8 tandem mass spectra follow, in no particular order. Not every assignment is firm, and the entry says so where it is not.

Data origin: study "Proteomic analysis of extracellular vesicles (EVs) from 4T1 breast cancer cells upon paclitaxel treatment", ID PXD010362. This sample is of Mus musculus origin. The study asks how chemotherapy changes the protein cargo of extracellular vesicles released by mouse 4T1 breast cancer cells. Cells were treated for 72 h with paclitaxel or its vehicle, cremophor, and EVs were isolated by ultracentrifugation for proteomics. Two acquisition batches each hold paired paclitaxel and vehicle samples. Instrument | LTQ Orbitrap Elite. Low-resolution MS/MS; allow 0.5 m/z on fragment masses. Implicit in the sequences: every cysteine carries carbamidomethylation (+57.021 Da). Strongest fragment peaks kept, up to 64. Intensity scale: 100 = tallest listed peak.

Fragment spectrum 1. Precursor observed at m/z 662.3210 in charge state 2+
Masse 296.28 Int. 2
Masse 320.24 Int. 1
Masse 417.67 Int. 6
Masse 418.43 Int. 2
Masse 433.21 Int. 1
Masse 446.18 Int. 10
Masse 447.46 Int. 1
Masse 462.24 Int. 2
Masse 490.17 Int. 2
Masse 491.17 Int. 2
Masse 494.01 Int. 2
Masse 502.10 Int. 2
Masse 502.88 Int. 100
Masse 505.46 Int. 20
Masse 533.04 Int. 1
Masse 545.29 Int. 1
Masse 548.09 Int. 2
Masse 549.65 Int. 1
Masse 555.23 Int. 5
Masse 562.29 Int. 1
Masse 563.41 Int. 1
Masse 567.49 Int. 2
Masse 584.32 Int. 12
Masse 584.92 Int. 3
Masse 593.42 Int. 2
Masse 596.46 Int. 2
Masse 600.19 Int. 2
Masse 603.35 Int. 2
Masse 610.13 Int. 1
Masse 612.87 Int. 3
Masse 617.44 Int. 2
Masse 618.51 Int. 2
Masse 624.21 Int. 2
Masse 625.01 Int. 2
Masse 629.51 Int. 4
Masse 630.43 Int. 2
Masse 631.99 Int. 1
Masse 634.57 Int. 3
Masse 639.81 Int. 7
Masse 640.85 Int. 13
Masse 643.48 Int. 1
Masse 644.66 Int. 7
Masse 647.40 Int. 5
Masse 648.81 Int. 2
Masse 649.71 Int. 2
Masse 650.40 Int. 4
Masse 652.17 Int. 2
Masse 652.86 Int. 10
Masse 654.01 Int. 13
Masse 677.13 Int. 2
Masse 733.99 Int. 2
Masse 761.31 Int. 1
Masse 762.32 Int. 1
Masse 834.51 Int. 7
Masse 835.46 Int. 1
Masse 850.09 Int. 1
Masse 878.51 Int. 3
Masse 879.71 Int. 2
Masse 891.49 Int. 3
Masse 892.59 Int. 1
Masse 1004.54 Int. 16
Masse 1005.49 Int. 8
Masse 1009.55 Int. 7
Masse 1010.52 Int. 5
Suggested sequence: not identified
Observed mass: 1322.627 Da

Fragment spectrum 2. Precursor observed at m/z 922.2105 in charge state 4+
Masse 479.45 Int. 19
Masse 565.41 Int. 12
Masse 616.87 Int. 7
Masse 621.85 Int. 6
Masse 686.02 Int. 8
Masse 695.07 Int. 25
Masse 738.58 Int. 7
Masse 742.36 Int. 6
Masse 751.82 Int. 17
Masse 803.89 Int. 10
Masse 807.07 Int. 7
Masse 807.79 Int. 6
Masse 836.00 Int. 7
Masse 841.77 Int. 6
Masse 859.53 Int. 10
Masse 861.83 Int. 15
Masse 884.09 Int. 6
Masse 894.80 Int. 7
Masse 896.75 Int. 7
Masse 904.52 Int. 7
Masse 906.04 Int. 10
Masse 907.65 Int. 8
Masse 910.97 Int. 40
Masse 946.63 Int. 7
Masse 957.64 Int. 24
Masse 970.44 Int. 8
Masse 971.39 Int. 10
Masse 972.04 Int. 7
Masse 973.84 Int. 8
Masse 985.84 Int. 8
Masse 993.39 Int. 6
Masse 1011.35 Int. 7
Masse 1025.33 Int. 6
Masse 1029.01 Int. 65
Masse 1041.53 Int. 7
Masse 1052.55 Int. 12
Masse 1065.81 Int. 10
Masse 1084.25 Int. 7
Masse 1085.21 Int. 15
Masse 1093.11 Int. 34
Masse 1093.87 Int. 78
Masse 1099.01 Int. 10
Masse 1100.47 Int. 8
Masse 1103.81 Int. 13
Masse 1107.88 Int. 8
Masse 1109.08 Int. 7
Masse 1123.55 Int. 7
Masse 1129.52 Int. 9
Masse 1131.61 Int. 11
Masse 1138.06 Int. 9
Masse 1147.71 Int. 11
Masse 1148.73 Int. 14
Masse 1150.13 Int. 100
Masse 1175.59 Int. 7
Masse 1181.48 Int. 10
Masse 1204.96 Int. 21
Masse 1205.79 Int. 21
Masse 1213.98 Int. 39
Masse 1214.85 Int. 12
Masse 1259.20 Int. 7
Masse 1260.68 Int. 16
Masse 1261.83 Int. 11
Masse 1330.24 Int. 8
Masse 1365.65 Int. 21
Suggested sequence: none found
Observed mass: 3684.813 Da

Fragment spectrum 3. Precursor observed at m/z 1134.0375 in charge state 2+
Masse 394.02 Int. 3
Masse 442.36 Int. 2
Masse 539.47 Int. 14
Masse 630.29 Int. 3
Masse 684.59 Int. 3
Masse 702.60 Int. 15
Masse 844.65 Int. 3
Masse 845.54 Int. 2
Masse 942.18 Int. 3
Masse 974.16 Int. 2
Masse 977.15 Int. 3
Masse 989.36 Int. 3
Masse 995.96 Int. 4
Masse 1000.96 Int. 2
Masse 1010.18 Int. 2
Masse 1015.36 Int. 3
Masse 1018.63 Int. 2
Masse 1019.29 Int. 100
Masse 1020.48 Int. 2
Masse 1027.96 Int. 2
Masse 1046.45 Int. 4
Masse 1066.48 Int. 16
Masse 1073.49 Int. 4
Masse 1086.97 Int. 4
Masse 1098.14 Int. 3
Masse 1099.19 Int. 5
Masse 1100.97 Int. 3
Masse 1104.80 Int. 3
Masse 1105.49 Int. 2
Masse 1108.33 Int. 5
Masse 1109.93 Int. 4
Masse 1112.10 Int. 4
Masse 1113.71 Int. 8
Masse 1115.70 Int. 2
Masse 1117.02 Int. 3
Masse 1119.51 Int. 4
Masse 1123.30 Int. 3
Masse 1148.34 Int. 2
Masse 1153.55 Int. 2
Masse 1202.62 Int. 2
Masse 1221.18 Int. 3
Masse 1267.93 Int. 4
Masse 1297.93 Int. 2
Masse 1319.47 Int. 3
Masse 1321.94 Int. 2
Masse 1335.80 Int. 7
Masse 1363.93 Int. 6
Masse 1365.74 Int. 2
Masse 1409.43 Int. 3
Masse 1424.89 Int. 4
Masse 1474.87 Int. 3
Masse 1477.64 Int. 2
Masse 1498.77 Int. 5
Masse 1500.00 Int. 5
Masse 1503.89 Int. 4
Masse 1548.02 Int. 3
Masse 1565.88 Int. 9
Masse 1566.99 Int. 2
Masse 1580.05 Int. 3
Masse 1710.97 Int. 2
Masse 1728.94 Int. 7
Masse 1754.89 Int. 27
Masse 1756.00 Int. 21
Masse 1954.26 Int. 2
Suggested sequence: no peptide assigned
Observed mass: 2266.060 Da

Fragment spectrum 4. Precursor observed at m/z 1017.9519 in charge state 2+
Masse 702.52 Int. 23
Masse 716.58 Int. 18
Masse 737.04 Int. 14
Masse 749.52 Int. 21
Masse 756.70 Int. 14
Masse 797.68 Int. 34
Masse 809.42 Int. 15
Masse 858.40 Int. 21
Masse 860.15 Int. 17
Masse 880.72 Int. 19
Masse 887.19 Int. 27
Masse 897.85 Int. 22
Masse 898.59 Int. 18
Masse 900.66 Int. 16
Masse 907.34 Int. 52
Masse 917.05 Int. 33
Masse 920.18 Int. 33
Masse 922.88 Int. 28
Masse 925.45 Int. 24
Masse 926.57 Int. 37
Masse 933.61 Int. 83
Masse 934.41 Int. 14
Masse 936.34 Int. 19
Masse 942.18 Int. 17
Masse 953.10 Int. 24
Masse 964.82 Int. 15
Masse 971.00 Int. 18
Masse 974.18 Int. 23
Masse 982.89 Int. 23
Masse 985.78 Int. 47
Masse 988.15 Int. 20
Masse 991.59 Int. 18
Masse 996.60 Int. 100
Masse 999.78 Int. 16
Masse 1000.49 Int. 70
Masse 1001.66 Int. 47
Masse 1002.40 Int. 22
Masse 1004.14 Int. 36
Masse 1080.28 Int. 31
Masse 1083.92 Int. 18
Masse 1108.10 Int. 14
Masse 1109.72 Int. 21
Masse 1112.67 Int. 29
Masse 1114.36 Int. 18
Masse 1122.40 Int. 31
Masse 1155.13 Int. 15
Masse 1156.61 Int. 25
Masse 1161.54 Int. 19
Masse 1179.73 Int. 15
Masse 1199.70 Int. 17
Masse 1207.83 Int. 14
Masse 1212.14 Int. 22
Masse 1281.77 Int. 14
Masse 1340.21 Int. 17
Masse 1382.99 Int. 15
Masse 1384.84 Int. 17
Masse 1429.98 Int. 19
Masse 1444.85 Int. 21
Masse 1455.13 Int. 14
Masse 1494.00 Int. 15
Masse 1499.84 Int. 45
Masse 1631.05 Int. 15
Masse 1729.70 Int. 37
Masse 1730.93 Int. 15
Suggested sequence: no confident match
Observed mass: 2033.889 Da

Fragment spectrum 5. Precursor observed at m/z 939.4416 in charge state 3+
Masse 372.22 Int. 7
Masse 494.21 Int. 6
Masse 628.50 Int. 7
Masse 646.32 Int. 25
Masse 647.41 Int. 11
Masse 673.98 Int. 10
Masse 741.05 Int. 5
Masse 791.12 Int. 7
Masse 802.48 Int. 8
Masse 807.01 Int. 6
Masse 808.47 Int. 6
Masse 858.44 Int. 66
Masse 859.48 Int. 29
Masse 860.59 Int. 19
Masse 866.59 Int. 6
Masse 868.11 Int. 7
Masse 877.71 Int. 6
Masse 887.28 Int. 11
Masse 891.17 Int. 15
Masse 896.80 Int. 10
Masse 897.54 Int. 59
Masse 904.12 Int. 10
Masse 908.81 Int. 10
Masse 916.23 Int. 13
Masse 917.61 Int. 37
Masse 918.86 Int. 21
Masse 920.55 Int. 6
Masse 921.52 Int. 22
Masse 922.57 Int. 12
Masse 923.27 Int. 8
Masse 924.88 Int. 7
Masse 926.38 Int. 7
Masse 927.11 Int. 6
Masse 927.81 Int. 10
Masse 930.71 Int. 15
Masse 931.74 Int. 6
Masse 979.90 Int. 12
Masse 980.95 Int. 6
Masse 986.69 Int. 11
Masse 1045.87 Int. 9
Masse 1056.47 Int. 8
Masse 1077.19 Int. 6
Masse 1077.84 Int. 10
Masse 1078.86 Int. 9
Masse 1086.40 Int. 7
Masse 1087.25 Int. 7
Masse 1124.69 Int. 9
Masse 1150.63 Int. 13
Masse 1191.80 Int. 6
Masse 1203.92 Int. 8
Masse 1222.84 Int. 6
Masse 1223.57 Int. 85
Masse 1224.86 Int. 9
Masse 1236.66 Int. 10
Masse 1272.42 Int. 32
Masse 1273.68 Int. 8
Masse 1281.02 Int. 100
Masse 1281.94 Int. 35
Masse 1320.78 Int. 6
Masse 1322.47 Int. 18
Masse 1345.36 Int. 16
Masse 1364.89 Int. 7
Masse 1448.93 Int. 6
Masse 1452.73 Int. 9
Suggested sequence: no confident match
Observed mass: 2815.303 Da

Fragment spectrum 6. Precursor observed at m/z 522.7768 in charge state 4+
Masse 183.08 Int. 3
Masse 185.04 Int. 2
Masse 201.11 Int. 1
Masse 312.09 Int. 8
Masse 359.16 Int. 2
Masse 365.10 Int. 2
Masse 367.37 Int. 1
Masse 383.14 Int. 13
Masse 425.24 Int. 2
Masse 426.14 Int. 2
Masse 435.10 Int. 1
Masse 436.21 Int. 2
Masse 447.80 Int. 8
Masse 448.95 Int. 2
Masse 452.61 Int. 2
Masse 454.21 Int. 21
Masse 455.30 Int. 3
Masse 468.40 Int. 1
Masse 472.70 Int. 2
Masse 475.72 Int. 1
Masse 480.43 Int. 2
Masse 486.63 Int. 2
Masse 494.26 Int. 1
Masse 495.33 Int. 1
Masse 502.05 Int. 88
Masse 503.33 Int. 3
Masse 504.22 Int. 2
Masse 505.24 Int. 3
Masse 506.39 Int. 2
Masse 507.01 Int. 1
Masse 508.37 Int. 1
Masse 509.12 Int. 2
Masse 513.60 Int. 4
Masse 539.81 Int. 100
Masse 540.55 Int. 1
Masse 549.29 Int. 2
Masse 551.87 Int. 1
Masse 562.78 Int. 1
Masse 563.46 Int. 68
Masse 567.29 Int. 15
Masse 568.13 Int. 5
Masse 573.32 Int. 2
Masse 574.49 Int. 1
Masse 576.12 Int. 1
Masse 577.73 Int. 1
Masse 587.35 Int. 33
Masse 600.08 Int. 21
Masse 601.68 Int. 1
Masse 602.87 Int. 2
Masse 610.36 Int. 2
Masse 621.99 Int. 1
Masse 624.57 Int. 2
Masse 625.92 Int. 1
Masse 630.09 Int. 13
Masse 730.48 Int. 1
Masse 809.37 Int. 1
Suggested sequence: no confident match
Observed mass: 2087.078 Da

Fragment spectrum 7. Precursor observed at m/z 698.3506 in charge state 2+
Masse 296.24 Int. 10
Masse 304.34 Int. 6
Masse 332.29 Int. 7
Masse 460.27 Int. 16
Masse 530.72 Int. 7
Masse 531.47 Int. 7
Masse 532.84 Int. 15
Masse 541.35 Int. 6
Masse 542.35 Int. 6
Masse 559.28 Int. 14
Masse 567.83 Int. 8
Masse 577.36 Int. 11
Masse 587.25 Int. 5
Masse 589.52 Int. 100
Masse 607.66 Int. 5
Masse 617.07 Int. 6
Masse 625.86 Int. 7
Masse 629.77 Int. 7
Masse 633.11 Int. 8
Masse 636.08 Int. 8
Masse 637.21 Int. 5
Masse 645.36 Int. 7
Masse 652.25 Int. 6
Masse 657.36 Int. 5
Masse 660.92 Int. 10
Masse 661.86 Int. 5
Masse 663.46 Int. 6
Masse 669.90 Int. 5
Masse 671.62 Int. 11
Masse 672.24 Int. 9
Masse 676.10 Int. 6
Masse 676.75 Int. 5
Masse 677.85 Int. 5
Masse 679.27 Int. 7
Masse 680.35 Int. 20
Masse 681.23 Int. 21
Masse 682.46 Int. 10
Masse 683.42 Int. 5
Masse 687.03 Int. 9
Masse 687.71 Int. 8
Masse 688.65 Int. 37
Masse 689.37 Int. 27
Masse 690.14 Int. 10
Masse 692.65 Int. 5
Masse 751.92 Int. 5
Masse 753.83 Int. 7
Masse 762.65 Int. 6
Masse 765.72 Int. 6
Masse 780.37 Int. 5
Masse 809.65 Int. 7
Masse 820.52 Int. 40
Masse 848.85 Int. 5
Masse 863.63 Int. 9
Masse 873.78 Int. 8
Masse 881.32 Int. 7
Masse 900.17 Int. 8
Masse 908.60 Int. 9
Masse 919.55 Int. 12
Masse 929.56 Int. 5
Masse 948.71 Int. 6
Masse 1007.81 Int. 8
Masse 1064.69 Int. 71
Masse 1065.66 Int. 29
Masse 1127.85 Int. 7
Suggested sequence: no reliable match
Observed mass: 1394.687 Da

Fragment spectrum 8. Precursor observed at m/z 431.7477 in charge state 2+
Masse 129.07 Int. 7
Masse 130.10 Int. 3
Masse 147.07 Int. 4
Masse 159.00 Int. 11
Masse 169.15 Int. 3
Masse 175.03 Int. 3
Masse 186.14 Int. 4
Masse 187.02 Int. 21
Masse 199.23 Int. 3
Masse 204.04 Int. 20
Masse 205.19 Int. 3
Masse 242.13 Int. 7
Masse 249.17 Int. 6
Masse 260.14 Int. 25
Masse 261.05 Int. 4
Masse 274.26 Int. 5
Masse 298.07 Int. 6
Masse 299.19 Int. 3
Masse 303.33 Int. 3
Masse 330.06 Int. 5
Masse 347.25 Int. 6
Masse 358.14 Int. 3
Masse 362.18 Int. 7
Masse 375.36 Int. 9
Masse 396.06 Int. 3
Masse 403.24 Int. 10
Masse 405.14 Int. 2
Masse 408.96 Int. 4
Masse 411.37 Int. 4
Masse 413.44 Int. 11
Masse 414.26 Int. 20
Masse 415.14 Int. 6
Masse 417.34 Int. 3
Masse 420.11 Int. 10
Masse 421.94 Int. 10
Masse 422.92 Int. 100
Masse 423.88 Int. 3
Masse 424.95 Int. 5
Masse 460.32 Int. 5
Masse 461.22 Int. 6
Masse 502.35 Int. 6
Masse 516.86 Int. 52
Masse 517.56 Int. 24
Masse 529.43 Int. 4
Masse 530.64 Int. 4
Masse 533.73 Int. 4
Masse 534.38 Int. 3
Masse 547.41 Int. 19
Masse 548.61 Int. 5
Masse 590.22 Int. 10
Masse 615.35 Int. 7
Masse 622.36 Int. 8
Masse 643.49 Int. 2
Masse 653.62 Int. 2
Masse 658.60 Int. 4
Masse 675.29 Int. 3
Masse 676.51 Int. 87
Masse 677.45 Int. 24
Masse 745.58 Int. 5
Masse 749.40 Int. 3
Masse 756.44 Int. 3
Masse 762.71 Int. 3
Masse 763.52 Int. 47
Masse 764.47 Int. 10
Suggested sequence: unknown
Observed mass: 861.481 Da